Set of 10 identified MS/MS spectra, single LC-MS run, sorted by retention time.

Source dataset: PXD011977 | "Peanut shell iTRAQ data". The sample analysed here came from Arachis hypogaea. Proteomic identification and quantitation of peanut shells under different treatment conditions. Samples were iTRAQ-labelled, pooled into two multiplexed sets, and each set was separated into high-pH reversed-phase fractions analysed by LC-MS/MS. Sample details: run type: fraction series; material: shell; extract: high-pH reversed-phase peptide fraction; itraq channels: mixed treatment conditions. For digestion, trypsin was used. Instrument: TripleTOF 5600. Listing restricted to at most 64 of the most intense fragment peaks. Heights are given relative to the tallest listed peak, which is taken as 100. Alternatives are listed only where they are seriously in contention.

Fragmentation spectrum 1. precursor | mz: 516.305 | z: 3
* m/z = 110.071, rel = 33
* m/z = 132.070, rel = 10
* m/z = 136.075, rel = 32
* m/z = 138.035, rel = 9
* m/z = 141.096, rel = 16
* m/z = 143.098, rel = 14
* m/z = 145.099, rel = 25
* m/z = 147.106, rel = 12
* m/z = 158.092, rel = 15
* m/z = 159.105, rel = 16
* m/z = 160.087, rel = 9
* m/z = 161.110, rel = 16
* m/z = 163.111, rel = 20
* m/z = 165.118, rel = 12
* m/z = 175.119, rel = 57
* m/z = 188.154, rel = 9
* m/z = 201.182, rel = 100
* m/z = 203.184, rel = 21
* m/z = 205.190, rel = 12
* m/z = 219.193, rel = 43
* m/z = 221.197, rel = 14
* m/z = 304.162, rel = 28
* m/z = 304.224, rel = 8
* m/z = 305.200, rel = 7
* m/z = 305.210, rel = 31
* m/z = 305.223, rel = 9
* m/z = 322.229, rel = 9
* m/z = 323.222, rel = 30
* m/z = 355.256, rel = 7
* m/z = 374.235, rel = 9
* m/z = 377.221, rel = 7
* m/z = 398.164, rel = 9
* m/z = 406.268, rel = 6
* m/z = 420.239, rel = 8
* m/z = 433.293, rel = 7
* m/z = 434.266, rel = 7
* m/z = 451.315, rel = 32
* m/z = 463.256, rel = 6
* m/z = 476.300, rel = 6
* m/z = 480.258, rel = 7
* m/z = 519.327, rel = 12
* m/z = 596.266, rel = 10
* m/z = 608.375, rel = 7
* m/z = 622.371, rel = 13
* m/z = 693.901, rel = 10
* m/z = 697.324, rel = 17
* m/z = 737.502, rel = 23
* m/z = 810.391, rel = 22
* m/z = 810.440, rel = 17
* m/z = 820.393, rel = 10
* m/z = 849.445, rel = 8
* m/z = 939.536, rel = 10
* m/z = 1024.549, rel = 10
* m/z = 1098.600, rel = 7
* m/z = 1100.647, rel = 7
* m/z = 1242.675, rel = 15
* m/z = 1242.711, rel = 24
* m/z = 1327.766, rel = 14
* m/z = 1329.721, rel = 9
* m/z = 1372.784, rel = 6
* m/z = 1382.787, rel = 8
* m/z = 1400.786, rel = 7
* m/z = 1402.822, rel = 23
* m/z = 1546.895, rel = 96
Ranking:
- [+304.2054]-K[+304.2054]LTYEER [0.99]
Molecular formula: C55[13C]14H115N17[15N]2O20
Peak identities: 1546.895 is precursor | 175.119 is y1 | 136.075 is Imm-Y | 305.210 is intact tag | 304.162 is y2 | 737.502 is b1 | 810.391 is y6 | 697.324 is y5 | 158.092 is y1-NH3 | 622.371 is b5^2 | 596.266 is y4 | 1372.784 is b6

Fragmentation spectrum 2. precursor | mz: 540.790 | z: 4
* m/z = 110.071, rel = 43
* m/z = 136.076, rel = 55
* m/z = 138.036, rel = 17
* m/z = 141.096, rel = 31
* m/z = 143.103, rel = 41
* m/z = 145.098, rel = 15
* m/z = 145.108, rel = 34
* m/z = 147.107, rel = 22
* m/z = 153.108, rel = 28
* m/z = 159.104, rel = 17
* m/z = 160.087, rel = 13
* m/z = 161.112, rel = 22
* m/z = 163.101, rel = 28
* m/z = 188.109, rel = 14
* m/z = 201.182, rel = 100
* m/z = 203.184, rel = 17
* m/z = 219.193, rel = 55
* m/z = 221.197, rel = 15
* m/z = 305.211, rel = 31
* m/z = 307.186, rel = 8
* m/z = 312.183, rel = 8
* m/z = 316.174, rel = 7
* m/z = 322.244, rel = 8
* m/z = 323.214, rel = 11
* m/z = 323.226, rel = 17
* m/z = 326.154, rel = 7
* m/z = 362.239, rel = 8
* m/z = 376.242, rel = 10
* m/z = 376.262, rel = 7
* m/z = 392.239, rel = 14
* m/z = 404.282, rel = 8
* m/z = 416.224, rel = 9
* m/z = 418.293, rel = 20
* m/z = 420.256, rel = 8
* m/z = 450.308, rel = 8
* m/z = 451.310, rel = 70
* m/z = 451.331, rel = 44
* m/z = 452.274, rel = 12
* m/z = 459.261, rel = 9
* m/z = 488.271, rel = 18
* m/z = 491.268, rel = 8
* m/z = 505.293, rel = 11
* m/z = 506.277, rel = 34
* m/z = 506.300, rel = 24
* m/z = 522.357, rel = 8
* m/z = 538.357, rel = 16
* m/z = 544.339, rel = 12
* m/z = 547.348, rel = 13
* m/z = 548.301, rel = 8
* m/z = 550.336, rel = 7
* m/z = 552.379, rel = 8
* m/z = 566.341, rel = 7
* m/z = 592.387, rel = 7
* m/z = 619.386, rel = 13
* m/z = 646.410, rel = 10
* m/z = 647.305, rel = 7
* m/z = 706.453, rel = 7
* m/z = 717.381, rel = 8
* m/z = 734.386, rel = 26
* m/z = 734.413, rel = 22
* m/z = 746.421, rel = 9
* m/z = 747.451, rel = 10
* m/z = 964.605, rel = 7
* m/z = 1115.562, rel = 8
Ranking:
- [+304.2054]-SNLDPTIYGDQNSK[+304.2054] [0.90]
Molecular formula: C79[13C]14H150N24[15N]2O32
Peak identities: 451.310 is y1 | 136.076 is Imm-Y | 506.277 is b2 | 305.211 is intact tag | 734.386 is b4 | 488.271 is b2-H2O | 392.239 is b1 | 1115.562 is y7

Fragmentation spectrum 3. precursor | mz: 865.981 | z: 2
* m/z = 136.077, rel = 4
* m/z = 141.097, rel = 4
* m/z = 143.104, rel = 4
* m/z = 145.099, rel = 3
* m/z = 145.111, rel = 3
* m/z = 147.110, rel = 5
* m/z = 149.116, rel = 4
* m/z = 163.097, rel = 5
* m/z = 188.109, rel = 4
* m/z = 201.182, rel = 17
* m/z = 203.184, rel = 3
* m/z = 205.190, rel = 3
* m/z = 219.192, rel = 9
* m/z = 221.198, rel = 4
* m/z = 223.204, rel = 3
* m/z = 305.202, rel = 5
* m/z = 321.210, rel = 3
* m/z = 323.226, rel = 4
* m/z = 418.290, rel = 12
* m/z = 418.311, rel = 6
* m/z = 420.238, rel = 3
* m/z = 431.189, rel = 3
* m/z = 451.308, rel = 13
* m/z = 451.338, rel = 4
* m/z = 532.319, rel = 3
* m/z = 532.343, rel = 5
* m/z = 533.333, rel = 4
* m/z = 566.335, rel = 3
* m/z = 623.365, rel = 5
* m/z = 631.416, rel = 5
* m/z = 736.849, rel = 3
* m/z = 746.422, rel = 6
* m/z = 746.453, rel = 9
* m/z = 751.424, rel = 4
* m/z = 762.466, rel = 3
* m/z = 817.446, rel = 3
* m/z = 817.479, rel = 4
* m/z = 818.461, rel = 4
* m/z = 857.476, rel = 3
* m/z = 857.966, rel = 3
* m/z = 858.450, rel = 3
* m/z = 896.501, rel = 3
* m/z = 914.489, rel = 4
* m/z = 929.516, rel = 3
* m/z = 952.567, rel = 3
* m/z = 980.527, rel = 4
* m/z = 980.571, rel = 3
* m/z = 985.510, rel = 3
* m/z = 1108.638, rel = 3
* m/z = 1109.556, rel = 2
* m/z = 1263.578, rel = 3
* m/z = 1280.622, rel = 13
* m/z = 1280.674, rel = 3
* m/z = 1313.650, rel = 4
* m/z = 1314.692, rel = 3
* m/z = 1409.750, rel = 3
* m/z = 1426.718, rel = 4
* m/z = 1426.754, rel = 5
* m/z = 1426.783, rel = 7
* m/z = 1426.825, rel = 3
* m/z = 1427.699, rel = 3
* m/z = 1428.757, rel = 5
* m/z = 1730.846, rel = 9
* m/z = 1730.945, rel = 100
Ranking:
- [+304.2054]-LNVDAYQGDK[+304.2054] [0.99]
Molecular formula: C62[13C]14H123N19[15N]2O24
Peak identities: 1730.945 is precursor | 1280.622 is b9 | 451.308 is y1 | 418.290 is b1 | 746.422 is b4 | 631.416 is b3 | 623.365 is y3 | 532.343 is b2 | 817.479 is b5 | 751.424 is y4 | 914.489 is y5 | 136.077 is Imm-Y | 980.527 is b6 | 1313.650 is y9 | 985.510 is y6 | 566.335 is y2 | 857.476 is precursor-NH3^2

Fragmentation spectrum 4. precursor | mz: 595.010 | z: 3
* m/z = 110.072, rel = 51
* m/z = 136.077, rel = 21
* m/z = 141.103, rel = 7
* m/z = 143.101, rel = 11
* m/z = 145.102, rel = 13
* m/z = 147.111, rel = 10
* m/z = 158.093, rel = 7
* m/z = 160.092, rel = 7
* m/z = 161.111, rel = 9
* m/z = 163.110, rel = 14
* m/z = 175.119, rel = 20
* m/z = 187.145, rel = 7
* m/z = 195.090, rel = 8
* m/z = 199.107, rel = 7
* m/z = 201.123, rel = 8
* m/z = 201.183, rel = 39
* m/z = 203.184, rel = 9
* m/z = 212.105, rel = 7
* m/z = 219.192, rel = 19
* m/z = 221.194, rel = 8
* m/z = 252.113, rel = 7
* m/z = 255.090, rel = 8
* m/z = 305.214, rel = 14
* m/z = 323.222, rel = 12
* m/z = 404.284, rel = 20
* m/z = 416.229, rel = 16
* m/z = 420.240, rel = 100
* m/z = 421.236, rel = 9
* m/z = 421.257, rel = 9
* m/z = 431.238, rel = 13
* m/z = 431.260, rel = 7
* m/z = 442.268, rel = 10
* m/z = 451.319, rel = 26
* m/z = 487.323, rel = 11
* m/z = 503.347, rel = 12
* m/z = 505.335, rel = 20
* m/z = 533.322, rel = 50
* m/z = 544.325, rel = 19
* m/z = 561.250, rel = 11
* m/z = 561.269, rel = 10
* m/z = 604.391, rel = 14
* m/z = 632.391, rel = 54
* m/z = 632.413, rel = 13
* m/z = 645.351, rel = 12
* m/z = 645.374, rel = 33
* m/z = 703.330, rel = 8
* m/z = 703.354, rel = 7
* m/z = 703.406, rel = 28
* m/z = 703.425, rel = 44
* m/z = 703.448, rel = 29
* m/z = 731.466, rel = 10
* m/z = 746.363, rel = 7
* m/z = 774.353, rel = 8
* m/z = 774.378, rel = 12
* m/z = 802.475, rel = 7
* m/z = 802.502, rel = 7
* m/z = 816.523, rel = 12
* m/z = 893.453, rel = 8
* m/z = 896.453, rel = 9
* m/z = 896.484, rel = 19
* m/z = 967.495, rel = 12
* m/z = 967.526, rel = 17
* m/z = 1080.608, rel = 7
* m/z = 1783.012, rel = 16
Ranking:
- [+304.2054]-DLVALAGGHTIGQAR [0.99]
Molecular formula: C70[13C]7H131N24[15N]O23
Peak identities: 420.240 is b1 | 632.391 is b3 | 110.072 is Imm-H | 533.322 is b2 | 703.425 is b4 | 645.374 is y6 | 505.335 is a2 | 175.119 is y1 | 896.484 is y9 | 544.325 is y5 | 1783.012 is precursor | 305.214 is intact tag | 604.391 is a3 | 431.238 is y4 | 967.495 is y10 | 816.523 is b5 | 195.090 is int GH | 1080.608 is y11 | 158.093 is y1-NH3

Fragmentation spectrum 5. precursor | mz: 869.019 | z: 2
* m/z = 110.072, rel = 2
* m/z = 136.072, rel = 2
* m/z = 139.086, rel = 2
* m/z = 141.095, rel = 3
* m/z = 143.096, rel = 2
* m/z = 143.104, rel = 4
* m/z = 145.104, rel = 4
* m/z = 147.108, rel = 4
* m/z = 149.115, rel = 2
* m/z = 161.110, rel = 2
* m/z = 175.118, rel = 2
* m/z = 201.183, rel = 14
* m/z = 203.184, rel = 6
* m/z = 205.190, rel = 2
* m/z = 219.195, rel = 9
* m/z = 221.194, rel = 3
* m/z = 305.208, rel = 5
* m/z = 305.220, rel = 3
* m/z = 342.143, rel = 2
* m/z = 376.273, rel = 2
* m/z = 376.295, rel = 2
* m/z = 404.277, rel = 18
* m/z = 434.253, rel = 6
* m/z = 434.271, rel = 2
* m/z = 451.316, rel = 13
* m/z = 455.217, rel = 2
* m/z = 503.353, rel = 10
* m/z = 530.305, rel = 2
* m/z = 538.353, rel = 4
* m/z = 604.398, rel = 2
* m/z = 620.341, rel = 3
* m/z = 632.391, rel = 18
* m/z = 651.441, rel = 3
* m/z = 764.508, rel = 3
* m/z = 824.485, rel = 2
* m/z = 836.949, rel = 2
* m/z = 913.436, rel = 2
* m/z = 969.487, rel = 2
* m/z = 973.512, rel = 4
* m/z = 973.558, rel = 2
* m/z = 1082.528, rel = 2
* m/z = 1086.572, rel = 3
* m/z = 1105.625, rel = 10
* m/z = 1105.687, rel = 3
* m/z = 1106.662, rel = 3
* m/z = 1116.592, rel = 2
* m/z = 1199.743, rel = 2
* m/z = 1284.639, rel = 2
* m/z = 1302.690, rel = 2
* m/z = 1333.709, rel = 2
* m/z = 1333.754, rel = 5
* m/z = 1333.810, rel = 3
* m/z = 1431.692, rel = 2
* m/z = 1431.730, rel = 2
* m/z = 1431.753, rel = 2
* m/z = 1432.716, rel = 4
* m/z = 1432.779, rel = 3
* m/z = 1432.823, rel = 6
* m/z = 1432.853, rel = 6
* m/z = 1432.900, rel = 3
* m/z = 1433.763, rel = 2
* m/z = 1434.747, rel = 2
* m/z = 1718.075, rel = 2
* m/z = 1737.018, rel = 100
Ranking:
- [+304.2054]-VVEPEDIISK[+304.2054] [0.99]
Molecular formula: C64[13C]14H133N17[15N]2O24
Peak identities: 1737.018 is precursor | 632.391 is b3 | 404.277 is b1 | 451.316 is y1 | 1105.625 is y7 | 503.353 is b2 | 1333.754 is y9 | 538.353 is y2 | 973.512 is b6 | 651.441 is y3 | 764.508 is y4 | 604.398 is a3

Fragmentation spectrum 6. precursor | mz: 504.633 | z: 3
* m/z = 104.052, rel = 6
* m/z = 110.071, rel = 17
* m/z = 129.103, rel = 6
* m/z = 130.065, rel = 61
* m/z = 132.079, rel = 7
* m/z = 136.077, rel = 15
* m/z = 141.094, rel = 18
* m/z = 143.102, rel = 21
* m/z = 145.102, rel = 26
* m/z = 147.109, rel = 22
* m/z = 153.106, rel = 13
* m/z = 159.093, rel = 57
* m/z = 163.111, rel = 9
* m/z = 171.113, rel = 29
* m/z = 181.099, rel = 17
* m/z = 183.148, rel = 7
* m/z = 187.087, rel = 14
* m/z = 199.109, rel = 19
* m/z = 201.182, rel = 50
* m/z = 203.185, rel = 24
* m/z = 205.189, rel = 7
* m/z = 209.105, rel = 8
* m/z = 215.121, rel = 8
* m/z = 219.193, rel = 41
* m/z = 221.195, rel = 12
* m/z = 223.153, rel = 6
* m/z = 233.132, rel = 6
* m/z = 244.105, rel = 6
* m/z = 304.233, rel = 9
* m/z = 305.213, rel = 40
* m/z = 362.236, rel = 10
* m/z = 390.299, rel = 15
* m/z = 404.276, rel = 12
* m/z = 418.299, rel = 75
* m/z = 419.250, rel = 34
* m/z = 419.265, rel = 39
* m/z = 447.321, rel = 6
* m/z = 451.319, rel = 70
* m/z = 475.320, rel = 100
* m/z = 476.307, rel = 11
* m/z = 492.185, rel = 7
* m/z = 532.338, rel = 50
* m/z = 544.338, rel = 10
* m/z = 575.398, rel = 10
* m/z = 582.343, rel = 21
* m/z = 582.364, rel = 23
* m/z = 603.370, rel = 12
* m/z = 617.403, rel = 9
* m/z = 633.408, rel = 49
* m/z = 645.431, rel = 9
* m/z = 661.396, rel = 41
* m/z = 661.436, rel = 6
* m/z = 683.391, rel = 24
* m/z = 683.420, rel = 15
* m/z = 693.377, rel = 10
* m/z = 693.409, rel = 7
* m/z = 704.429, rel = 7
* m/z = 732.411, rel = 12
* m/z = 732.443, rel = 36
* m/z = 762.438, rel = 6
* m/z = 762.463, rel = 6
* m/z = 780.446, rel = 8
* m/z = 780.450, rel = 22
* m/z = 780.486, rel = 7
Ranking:
- [+304.2054]-LGWAPTMK[+304.2054] [0.99]
Molecular formula: C56[13C]14H114N16[15N]2O16S; From protein: NAD-dependent epimerase/dehydratase domain-containing protein (Ahy_A06g027525, A0A445CNY6)
Peak identities: 475.320 is b2 | 418.299 is b1 | 451.319 is y1 | 159.093 is Imm-W | 633.408 is a3 | 661.396 is b3 | 305.213 is intact tag | 732.443 is b4 | 582.364 is y2 | 780.450 is y4 | 390.299 is a1 | 762.438 is y4-H2O | 447.321 is a2 | 104.052 is Imm-M

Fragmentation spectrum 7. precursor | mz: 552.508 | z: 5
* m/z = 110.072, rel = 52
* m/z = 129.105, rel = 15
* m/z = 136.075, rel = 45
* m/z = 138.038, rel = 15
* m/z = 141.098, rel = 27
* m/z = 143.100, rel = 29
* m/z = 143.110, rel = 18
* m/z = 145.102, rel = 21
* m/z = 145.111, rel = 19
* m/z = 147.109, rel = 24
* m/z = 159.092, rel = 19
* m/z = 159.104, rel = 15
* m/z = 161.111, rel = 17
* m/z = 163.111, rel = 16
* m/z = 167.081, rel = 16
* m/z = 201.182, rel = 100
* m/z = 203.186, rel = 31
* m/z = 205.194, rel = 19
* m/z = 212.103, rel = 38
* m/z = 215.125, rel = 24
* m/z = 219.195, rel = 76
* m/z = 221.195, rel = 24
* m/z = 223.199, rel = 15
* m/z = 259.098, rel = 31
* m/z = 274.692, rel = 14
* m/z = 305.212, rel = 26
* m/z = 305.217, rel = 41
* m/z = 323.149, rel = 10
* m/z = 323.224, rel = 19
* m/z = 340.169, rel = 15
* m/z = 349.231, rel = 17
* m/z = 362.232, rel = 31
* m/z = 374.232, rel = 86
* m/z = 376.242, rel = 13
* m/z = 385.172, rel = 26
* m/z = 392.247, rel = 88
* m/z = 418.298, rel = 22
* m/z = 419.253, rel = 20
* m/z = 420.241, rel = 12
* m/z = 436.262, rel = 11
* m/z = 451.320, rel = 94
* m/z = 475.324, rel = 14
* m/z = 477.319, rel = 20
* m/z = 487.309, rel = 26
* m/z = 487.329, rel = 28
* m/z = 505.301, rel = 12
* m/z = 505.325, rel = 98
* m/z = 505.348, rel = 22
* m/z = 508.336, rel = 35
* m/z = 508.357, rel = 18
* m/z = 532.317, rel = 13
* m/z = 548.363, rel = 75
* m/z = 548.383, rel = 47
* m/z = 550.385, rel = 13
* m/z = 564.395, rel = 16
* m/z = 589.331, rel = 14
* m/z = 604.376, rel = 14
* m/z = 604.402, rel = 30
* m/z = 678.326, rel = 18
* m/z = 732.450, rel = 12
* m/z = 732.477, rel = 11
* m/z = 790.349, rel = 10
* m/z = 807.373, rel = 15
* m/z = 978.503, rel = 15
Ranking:
- [+304.2054]-SLVQEALNNHQFSVPNQPK[+304.2054] [0.90]
Molecular formula: C108[13C]14H196N34[15N]2O36; From protein: Patellin-3 (Ahy_A03g012295, A0A445DT01)
Peak identities: 505.325 is b2 | 451.320 is y1 | 392.247 is b1 | 548.363 is y2 | 110.072 is Imm-H | 604.402 is b3 | 305.212 is intact tag | 487.309 is b2-H2O | 274.692 is y2^2 | 732.450 is b4

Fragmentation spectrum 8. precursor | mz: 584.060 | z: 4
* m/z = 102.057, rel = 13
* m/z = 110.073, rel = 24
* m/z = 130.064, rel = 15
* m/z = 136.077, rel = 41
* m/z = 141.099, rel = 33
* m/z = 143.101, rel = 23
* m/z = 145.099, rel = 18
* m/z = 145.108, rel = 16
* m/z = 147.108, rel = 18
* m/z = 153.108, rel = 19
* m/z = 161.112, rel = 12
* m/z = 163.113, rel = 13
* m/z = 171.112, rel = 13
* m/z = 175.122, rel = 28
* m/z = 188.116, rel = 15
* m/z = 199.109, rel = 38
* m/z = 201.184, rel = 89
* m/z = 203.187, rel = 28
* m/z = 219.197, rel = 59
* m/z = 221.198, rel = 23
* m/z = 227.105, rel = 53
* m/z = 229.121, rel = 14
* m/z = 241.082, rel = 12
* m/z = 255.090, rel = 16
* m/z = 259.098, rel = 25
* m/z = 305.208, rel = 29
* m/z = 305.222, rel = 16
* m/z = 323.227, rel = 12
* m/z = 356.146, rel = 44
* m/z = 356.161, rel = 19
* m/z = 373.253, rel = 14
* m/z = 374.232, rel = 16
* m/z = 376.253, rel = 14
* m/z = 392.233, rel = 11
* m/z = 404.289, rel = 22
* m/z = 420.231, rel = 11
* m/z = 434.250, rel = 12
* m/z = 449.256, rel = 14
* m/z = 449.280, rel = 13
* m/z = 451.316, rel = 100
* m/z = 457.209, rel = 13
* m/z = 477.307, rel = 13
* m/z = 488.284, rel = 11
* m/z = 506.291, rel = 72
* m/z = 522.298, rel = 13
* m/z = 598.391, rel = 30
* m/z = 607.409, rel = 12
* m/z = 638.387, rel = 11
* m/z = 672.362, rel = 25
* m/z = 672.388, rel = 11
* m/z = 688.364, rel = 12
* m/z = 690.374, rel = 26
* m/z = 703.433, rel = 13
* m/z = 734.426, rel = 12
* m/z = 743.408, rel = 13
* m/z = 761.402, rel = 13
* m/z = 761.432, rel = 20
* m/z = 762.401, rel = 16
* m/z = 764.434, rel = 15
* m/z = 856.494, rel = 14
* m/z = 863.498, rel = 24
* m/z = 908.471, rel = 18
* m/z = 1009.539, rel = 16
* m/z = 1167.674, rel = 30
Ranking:
- [+304.2054]-SGGPSAFTPEEIEEFK[+304.2054] [0.90]
Molecular formula: C91[13C]14H161N23[15N]2O34
Peak identities: 451.316 is y1 | 506.291 is b3 | 356.146 is int PEE | 598.391 is y2 | 690.374 is b5 | 672.362 is b5-H2O | 908.471 is b7 | 1009.539 is b8 | 761.402 is b6 | 743.408 is b6-H2O | 420.231 is y4-NH3^2 | 488.284 is b3-H2O

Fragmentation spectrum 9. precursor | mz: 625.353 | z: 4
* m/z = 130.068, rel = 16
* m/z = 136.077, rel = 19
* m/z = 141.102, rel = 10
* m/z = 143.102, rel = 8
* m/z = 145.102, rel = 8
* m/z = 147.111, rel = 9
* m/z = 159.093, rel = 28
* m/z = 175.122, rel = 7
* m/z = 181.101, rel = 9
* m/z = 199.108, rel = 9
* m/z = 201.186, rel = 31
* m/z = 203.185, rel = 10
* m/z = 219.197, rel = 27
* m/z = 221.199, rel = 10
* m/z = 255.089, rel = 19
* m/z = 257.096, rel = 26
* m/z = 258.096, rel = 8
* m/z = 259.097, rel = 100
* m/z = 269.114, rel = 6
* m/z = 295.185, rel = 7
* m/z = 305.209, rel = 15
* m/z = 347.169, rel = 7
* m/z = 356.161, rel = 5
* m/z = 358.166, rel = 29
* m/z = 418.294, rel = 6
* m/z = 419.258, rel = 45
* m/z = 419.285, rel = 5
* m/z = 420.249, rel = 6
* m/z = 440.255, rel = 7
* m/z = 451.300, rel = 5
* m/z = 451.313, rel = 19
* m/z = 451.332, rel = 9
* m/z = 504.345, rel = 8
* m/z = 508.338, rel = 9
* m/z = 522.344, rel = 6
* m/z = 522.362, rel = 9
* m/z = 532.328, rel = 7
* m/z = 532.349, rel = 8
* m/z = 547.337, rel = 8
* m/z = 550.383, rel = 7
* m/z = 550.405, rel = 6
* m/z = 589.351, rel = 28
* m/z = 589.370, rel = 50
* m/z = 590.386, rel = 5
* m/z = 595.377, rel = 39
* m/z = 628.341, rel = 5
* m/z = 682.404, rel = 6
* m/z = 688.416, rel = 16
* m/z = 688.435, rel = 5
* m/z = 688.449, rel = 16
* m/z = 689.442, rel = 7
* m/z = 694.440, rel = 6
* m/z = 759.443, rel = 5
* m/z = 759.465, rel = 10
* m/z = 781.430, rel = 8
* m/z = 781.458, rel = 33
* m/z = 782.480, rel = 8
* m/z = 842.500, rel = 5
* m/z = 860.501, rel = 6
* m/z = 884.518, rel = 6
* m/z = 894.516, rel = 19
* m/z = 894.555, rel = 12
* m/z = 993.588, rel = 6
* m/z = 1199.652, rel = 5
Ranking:
- [+304.2054]-NIGVATPTLQEWTNFK[+304.2054]A [0.99]
Molecular formula: C100[13C]14H180N28[15N]2O32; From protein: Putative inactive nicotinamidase (DS421_19g639240, A0A6B9V602)
Peak identities: 589.370 is b3 | 419.258 is b1 | 159.093 is Imm-W | 759.465 is b5 | 522.362 is y2 | 504.345 is a2 | 532.349 is b2 | 440.255 is int PTLQ | 884.518 is y5 | 860.501 is b6 | 688.435 is b4 | 1199.652 is y7 | 842.500 is b6-H2O

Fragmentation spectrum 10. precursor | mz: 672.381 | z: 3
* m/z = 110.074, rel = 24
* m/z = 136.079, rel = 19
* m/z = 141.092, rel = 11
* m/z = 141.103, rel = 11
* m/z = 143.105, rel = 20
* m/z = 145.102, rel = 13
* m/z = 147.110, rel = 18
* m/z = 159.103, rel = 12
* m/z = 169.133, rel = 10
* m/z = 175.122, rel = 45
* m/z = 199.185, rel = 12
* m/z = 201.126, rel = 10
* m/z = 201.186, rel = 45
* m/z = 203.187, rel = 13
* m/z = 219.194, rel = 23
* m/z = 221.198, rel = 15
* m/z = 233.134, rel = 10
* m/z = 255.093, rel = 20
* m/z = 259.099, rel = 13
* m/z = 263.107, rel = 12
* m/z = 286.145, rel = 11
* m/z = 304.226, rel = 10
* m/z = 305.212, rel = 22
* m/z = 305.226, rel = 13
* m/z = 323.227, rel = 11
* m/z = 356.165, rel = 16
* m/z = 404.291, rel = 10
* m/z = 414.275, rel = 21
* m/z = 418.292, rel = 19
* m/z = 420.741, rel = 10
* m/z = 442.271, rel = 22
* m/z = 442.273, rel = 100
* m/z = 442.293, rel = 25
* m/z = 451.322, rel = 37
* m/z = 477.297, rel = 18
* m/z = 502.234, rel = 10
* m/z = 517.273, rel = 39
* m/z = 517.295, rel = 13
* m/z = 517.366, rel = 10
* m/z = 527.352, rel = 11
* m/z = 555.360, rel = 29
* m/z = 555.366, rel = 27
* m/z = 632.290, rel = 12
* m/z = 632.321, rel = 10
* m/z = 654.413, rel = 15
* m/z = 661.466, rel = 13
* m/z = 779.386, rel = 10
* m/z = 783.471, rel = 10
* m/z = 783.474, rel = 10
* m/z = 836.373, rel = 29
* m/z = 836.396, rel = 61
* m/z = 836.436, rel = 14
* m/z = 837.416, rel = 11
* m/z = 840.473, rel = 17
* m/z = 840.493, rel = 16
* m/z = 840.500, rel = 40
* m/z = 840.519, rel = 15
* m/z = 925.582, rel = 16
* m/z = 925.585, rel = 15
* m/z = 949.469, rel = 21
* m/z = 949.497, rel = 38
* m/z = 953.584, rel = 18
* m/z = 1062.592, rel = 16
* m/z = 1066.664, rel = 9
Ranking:
- [+304.2054]-HIVEGILIGFDNLDR [0.99]
Molecular formula: C84[13C]7H147N24[15N]O26
Peak identities: 836.396 is y7 | 175.122 is y1 | 517.273 is y4 | 555.360 is b2 | 110.074 is Imm-H | 442.271 is b1 | 305.212 is intact tag | 949.469 is y8 | 414.275 is a1 | 477.297 is b6^2 | 953.584 is b6 | 840.493 is b5 | 925.582 is a6 | 654.413 is b3 | 632.290 is y5 | 527.352 is a2 | 783.471 is b4 | 420.741 is b5^2 | 779.386 is y6 | 1066.664 is b7